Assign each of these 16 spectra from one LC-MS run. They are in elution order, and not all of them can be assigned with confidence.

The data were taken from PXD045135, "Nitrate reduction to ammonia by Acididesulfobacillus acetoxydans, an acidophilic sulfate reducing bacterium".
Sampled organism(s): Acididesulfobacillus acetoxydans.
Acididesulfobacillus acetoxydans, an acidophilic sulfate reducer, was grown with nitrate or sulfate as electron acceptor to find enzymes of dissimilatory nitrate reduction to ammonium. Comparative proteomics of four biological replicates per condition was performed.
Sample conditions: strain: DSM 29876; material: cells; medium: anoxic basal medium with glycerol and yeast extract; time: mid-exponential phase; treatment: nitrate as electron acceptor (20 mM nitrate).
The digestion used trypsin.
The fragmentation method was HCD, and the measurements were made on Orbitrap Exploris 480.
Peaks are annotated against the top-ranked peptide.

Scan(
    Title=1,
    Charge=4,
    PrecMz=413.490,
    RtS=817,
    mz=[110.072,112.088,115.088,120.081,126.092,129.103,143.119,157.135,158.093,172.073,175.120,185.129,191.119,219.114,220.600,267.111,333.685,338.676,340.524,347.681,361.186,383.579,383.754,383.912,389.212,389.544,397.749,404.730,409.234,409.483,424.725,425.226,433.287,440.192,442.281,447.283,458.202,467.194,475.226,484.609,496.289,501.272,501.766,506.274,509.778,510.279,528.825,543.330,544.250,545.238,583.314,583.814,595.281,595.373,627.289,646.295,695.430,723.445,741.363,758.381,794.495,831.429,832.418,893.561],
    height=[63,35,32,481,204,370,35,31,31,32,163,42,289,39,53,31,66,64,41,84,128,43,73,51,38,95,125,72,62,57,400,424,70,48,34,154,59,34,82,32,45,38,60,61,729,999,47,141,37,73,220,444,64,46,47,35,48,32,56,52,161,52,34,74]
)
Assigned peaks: 175.120: y1; 361.186: y3; 475.226: y4; 758.381: y7; 484.609: y13+++; 695.430: b6; 794.495: b7; 397.749: b7++; 893.561: b8; 447.283: b8++; 158.093: y1-NH3; 458.202: y4-NH3; 544.250: y5-H2O; 545.238: y5-NH3; 627.289: y6-H2O; 741.363: y7-NH3; 409.234: prec-NH3++++; 112.088: Imm-R-NH3; 409.483: prec-NH3++++ M+1
Peptide call: AKERPLVVLT[-18.0106]SNGER, probability 0.70 or AKERPLVVLTS[-18.0106]NGER, probability 0.20
Observed mass: 1649.931 Da

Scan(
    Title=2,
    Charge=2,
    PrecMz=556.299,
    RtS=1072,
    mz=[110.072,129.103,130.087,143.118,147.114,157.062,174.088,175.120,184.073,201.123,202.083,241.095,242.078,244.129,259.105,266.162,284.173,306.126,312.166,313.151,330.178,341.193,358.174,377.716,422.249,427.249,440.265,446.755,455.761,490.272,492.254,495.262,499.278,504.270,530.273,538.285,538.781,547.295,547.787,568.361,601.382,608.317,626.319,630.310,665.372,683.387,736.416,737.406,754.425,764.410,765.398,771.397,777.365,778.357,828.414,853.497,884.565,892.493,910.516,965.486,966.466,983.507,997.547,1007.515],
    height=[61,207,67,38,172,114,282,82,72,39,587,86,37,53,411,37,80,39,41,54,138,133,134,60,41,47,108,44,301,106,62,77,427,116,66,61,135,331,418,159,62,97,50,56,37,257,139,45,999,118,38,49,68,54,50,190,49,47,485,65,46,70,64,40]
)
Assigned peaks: 147.114: y1; 284.173: y2; 341.193: y3; 440.265: y4; 568.361: y5; 683.387: y6; 754.425: y7; 377.716: y7++; 853.497: y8; 427.249: y8++; 910.516: y9; 455.761: y9++; 997.547: y10; 499.278: y10++; 202.083: b2; 259.105: b3; 358.174: b4; 771.397: b8; 965.486: b10; 129.103: y1-H2O; 130.087: y1-NH3; 266.162: y2-H2O; 665.372: y6-H2O; 736.416: y7-H2O; 446.755: y9-H2O++; 490.272: y10-H2O++; 184.073: b2-H2O; 241.095: b3-H2O; 242.078: b3-NH3; 174.088: a2; 330.178: a4; 547.295: prec-H2O++; 547.787: prec-NH3++; 244.129: internal DK; 110.072: Imm-H
Peptide call: NSGVADKVGHK, probability 0.99
Calculated monoisotopic mass: 1110.5782 Da
Explained intensity: 79%
Observed mass: 1110.583 Da
Termini: one end was not made by the enzyme
Order not shown by the fragments: none

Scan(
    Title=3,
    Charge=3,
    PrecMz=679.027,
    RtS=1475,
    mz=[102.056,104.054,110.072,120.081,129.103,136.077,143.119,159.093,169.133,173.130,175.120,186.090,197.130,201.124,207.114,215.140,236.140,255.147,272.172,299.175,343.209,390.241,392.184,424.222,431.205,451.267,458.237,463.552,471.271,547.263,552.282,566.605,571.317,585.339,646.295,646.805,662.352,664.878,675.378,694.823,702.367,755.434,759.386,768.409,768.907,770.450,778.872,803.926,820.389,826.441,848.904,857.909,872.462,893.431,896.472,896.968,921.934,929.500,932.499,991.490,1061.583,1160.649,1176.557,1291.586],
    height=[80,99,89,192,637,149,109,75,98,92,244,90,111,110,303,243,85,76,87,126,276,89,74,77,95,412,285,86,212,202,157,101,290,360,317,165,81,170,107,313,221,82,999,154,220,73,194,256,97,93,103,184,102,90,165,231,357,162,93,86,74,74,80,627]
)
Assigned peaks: 390.241: y4; 932.499: y9; 675.378: y13++; 768.409: y15++; 803.926: y16++; 896.472: y18++; 872.462: b17++; 129.103: y1-H2O; 585.339: y6-H2O; 458.237: y9-NH3++; 102.056: a1; 215.140: a2; 120.081: Imm-F; 768.907: y15++ M+1; 896.968: y18++ M+1
Peptide call: ELGQAGEFAAKETVNVVGSK isolated at M+1, probability 0.80
Observed mass: 2034.059 Da (M+1 peak)

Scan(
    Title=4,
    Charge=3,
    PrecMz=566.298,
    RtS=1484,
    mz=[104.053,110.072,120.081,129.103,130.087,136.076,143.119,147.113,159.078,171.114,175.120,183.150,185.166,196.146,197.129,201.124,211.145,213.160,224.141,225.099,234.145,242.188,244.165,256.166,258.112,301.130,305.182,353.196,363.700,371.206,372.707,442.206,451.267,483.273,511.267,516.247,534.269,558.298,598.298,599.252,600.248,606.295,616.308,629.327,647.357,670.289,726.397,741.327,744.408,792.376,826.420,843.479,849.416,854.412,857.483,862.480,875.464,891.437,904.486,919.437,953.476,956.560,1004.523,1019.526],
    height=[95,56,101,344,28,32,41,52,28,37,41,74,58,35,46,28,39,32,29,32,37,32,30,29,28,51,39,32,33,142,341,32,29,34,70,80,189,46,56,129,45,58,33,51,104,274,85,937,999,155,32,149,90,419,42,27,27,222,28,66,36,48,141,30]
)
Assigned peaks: 147.113: y1; 234.145: y2; 371.206: y3; 534.269: y4; 647.357: y5; 744.408: y6; 372.707: y6++; 843.479: y7; 956.560: y8; 599.252: b5; 670.289: b6; 741.327: b7; 854.412: b8; 953.476: b9; 129.103: y1-H2O; 130.087: y1-NH3; 353.196: y3-H2O; 726.397: y6-H2O; 363.700: y6-H2O++; 224.141: b2-H2O; 826.420: a8; 183.150: internal PI-CO; 185.166: internal IV-CO; 197.129: internal VP; 211.145: internal PI; 213.160: internal IV; 225.099: internal HS; 256.166: internal AAI; 301.130: internal YH; 511.267: internal PIYH; 598.298: internal PIYHS; 104.053: Imm-M; 110.072: Imm-H; 136.076: Imm-Y
Peptide call: QIMED[-18.0106]AAIVPIYHSK, probability 0.50 or QIME[-18.0106]DAAIVPIYHSK, probability 0.30
Observed mass: 1695.872 Da

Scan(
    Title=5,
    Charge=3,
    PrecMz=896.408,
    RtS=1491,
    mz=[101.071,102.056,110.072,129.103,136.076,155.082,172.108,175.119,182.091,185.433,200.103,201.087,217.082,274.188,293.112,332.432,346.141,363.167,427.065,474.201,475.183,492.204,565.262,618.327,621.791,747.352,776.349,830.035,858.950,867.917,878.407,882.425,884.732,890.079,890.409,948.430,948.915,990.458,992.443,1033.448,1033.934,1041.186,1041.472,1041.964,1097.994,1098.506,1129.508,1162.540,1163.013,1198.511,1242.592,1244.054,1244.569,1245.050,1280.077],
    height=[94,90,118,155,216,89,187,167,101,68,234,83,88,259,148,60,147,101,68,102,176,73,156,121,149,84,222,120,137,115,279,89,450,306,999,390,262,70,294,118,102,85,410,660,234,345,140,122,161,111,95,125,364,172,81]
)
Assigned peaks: 175.119: y1; 274.188: y2; 618.327: y6; 747.352: y7; 878.407: y8; 992.443: y9; 1129.508: y10; 565.262: y10++; 1242.592: y11; 621.791: y11++; 776.349: y14++; 948.430: y17++; 1041.472: y18++; 1097.994: y19++; 1162.540: y20++; 1244.054: y21++; 200.103: b2; 363.167: b3; 492.204: b4; 182.091: b2-H2O; 346.141: b3-NH3; 474.201: b4-H2O; 475.183: b4-NH3; 1198.511: b21-NH3++; 101.071: a1; 172.108: a2; 890.079: prec-H2O+++; 890.409: prec-NH3+++; 201.087: internal AE; 217.082: internal ES; 293.112: internal YE; 102.056: Imm-E; 110.072: Imm-H; 136.076: Imm-Y
Peptide call: QAYELWNTEHGDLHNMESGAEVR isolated at M+1, probability 0.75 or QAYELWN[+0.9840]TEHGDLHNMESGAEVR, probability 0.15
Observed mass: 2686.202 Da (M+1 peak)

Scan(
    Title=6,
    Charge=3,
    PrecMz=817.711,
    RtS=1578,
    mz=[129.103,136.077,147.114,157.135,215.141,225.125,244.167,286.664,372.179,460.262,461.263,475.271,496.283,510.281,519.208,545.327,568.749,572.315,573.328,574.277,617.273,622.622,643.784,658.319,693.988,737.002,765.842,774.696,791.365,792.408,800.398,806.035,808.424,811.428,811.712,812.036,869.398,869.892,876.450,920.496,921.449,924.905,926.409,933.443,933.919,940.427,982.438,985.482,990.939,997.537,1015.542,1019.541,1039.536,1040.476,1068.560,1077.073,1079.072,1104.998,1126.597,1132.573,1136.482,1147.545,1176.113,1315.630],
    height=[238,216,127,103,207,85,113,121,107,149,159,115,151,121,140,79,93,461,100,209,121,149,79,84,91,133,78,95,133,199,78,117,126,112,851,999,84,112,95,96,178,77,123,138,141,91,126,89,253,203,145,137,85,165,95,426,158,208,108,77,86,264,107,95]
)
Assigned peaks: 475.271: y5; 572.315: y6; 286.664: y6++; 792.408: y8; 921.449: y9; 1147.545: y11; 574.277: y11++; 1315.630: y13; 658.319: y13++; 791.365: y15++; 869.398: y17++; 933.443: y18++; 990.939: y19++; 1040.476: y20++; 693.988: y20+++; 1104.998: y21++; 737.002: y21+++; 774.696: y22+++; 372.179: b3; 1136.482: b10; 924.905: y18-NH3++; 982.438: y19-NH3++; 225.125: b2-H2O; 215.141: a2; 811.712: prec-H2O+++; 812.036: prec-NH3+++; 136.077: Imm-Y; 869.892: y17++ M+1
Peptide call: ELEVDQGVEVPAPEEGYPAAGTR + a potassium ion in place of a proton (+37.956 Da) (site open), probability 0.90
Observed mass: 2450.111 Da

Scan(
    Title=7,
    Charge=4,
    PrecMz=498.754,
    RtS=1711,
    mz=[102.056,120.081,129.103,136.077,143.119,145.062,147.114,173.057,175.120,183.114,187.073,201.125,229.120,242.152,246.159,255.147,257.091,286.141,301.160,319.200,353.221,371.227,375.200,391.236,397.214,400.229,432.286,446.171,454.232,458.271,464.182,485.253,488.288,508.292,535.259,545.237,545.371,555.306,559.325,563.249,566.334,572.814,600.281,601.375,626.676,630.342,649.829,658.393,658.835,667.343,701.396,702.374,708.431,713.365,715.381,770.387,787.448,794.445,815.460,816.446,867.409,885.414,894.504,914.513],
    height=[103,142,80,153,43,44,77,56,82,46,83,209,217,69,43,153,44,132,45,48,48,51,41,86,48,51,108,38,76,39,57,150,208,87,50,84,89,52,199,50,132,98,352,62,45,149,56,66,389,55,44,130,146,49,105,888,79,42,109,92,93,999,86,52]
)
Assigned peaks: 147.114: y1; 555.306: y4; 702.374: y5; 815.460: y6; 508.292: y8++; 572.814: y9++; 658.835: y11++; 715.381: y12++; 464.182: b5; 563.249: b6; 129.103: y1-H2O; 649.829: y11-H2O++; 446.171: b5-H2O; 545.237: b6-H2O; 535.259: a6; 102.056: Imm-E; 120.081: Imm-F
Peptide call: FGN[+0.9840]GSVLGDETVLFRHDK, probability 0.90
Calculated monoisotopic mass: 1990.9749 Da
Explained intensity: 22%
Observed mass: 1990.987 Da
Order not shown by the fragments: F1-S5, G8-D9, T11-V12, R15-D17

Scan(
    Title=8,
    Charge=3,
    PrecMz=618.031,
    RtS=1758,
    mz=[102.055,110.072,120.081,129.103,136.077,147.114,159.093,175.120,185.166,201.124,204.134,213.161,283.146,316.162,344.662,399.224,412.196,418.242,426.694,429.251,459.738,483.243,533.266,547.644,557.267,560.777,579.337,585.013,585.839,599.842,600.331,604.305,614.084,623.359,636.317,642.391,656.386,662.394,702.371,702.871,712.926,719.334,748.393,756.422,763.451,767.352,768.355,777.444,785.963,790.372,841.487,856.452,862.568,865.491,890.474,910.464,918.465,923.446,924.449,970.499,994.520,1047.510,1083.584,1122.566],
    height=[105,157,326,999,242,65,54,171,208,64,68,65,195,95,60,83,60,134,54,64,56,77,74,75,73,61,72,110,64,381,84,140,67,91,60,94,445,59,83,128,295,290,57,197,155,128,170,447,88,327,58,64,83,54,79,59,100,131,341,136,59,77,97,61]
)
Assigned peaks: 147.114: y1; 204.134: y2; 557.267: y5; 856.452: y8; 970.499: y9; 1083.584: y10; 756.422: y14++; 213.161: b2; 129.103: y1-H2O; 185.166: a2; 110.072: Imm-H; 120.081: Imm-F
Peptide call: LVKPAFLINSIVHTN[+0.9840]GK, probability 0.85
Calculated monoisotopic mass: 1851.0618 Da
Explained intensity: 27%
Observed mass: 1851.071 Da
Order not shown by the fragments: L1-V2, P4-L7, S10-V12, H13-N15

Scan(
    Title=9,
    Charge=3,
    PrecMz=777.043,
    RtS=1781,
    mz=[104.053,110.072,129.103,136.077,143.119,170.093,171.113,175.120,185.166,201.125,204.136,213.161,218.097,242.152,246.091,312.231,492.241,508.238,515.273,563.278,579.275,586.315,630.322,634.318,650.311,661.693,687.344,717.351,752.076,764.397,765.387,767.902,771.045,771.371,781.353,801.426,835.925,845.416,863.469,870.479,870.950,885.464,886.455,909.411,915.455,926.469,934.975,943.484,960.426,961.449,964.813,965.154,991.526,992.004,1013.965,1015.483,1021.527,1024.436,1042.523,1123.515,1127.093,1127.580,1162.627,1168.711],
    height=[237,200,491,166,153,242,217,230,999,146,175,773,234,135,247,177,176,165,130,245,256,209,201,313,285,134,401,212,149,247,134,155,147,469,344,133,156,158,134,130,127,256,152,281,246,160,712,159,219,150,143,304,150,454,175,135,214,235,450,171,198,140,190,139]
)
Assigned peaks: none made
Peptide call: unidentified
Observed mass: 2328.107 Da

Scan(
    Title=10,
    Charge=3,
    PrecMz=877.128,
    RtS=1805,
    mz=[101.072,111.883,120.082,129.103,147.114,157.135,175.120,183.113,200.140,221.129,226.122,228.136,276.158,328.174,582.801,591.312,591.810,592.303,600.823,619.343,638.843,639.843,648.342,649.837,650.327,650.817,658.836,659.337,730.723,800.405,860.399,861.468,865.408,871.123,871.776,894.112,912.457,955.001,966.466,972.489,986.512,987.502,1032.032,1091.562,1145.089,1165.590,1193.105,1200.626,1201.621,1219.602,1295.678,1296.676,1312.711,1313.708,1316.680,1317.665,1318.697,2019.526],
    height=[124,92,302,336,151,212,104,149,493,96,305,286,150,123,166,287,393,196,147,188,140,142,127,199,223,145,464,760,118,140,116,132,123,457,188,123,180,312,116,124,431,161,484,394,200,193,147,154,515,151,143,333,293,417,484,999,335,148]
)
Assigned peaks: 147.114: y1; 276.158: y2; 619.343: y5; 861.468: y7; 1091.562: y9; 1219.602: y10; 1316.680: y11; 658.836: y11++; 1145.089: y19++; 1201.621: y20++; 228.136: b2; 1200.626: b10; 600.823: b10++; 1313.708: b11; 129.103: y1-H2O; 972.489: y8-H2O; 649.837: y11-H2O++; 650.327: y11-NH3++; 1193.105: y20-NH3++; 591.810: b10-H2O++; 592.303: b10-NH3++; 1295.678: b11-H2O; 1296.676: b11-NH3; 648.342: b11-H2O++; 101.072: a1; 200.140: a2; 871.123: prec-H2O+++; 226.122: internal PQ
Peptide call: QVLN[+0.9840]MLRDQTLPQTEELTLEEK, probability 0.65 or QVLNMLRDQ[+0.9840]TLPQTEELTLEEK, probability 0.20
Observed mass: 2628.362 Da

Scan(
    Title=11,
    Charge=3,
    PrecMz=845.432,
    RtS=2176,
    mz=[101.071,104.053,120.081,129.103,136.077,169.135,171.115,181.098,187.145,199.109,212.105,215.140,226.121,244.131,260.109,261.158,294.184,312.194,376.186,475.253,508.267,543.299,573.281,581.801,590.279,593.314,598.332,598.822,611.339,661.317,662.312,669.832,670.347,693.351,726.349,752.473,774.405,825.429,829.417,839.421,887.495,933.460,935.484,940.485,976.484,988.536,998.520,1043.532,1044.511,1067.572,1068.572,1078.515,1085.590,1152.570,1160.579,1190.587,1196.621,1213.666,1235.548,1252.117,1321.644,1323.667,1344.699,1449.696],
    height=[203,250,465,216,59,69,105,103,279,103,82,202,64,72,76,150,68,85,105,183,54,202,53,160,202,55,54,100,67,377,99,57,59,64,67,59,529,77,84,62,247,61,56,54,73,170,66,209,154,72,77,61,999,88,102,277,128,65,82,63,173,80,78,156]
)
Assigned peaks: 261.158: y2; 376.186: y3; 475.253: y4; 590.279: y5; 661.317: y6; 774.405: y7; 887.495: y8; 988.536: y9; 1085.590: y10; 543.299: y10++; 1213.666: y11; 1344.699: y12; 1160.579: y21++; 215.140: b2; 839.421: b8; 1043.532: b10; 1190.587: b11; 1321.644: b12; 1449.696: b13; 129.103: y1-H2O; 244.131: y2-NH3; 1067.572: y10-H2O; 1068.572: y10-NH3; 1196.621: y11-NH3; 598.332: y11-H2O++; 598.822: y11-NH3++; 187.145: a2; 171.115: internal GL; 181.098: internal PT-H2O; 199.109: internal PT; 226.121: internal QP; 260.109: internal MQ; 294.184: internal PTI-H2O; 312.194: internal PTI; 101.071: Imm-Q; 104.053: Imm-M; 120.081: Imm-F
Peptide call: LTN[-17.0265]NGLDKGFFMQPTILADVDNK, probability 0.35 or LTNN[-17.0265]GLDKGFFMQPTILADVDNK, probability 0.35
Observed mass: 2533.274 Da

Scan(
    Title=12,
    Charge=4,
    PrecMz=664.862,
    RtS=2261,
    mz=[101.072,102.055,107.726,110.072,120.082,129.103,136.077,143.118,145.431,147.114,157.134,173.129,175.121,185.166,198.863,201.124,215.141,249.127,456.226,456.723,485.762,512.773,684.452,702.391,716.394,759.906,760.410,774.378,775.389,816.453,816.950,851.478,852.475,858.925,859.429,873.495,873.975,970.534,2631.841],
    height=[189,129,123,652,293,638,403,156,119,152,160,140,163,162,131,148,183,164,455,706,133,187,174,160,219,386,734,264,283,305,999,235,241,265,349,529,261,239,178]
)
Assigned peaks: 175.121: y1; 716.394: y13++; 759.906: y14++; 816.453: y15++; 774.378: b6; 456.226: b7++; 512.773: b8++; 102.055: a1; 110.072: Imm-H; 120.082: Imm-F; 136.077: Imm-Y; 456.723: b7++ M+1; 760.410: y14++ M+1; 816.950: y15++ M+1
Peptide call: ERYPEVHIISGLSNVSFGLPERR isolated at M+1, probability 0.50 or ERYPEVHIISGLSN[+0.9840]VSFGLPERR, probability 0.20
Observed mass: 2655.419 Da (M+1 peak)

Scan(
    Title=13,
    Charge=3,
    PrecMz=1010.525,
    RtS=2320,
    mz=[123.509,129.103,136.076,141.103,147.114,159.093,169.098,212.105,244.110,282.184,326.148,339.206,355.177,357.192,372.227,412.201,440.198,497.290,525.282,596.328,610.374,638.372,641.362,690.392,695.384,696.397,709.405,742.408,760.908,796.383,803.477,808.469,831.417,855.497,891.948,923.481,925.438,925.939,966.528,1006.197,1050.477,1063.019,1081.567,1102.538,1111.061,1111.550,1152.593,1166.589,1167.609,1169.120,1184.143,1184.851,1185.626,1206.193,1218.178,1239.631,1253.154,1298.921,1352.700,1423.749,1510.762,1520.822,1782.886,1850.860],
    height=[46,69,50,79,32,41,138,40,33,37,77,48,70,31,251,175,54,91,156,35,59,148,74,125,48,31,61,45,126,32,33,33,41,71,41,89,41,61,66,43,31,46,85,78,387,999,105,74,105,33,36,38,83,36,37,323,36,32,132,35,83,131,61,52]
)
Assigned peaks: 147.114: y1; 372.227: y3; 1166.589: y10; 1782.886: y16; 891.948: y16++; 1063.019: y19++; 1111.550: y20++; 1253.154: y23++; 339.206: b4; 525.282: b5; 695.384: b7; 808.469: b8; 129.103: y1-H2O; 923.481: y7-H2O; 1102.538: y20-H2O++; 497.290: a5; 355.177: internal PAW; 412.201: internal PAWG; 440.198: internal PPNM; 638.372: internal PAWGIL; 136.076: Imm-Y; 159.093: Imm-W
Peptide call: AVPAWGILPPNMPGYLAN[+0.9840]PAGYKYDPQK, probability 0.75
Observed mass: 3028.553 Da

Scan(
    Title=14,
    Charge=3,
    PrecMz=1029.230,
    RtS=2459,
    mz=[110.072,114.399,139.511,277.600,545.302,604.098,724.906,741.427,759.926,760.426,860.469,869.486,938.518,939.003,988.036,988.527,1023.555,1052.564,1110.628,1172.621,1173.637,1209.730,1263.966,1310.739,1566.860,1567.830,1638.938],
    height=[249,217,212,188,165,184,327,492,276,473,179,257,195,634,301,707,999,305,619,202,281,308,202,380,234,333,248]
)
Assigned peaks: 545.302: y5; 741.427: y7; 869.486: y8; 1110.628: y11; 1310.739: b12; 759.926: b14++; 988.036: b18++; 1172.621: b22++; 110.072: Imm-H; 760.426: b14++ M+1
Peptide call: AIRPDTILLSVMHANNEVGAIQPVAEIGR isolated at M+1, probability 0.20 or AIRPDTILLSVMHANN[+0.9840]EVGAIQPVAEIGR, probability 0.20 or AIRPDTILLSVMHAN[+0.9840]NEVGAIQPVAEIGR, probability 0.15
Observed mass: 3084.668 Da (M+1 peak)

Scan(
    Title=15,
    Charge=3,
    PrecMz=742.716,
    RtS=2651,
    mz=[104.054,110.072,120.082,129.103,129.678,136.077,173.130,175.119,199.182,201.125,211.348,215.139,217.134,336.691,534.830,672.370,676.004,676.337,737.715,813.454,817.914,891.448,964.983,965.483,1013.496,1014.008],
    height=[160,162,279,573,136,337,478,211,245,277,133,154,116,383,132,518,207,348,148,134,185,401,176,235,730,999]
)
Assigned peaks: 175.119: y1; 672.370: y6; 336.691: y6++; 817.914: y15++; 891.448: y16++; 964.983: y17++; 676.004: y18+++; 201.125: b2; 173.130: a2; 120.082: Imm-F; 676.337: y18+++ M+1; 965.483: y17++ M+1
Peptide call: SIPFFNEDLEALGVPETVAR with a sodium ion in place of a proton (+21.982 Da); the site is not settled, probability 0.40
Observed mass: 2225.126 Da

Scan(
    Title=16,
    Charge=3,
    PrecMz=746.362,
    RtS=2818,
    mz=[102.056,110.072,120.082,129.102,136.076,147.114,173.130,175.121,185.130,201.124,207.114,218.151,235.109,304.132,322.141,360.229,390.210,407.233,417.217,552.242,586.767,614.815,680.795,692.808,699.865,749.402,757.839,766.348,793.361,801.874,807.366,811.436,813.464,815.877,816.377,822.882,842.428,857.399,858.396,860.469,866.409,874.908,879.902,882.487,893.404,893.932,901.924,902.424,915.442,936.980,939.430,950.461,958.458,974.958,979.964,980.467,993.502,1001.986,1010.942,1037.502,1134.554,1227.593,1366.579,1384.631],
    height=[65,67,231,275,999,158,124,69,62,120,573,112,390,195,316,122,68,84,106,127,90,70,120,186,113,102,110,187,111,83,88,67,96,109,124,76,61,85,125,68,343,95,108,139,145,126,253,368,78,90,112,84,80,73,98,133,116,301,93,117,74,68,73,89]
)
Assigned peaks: 147.114: y1; 218.151: y2; 360.229: y4; 586.767: y11++; 1384.631: y13; 692.808: y13++; 766.348: y14++; 815.877: y15++; 866.409: y16++; 901.924: y17++; 958.458: y18++; 1001.986: y19++; 1037.502: y20++; 235.109: b2; 322.141: b3; 129.102: y1-H2O; 201.124: y2-NH3; 757.839: y14-NH3++; 807.366: y15-NH3++; 857.399: y16-H2O++; 893.404: y17-NH3++; 304.132: b3-H2O; 417.217: b4-H2O; 207.114: a2; 185.130: internal LA; 102.056: Imm-E; 120.082: Imm-F; 136.076: Imm-Y; 816.377: y15++ M+1; 902.424: y17++ M+1
Peptide call: YASLATVFPDAADQLFEAAAK + a potassium ion in place of a proton (+37.956 Da) (site open), probability 0.90
Observed mass: 2236.064 Da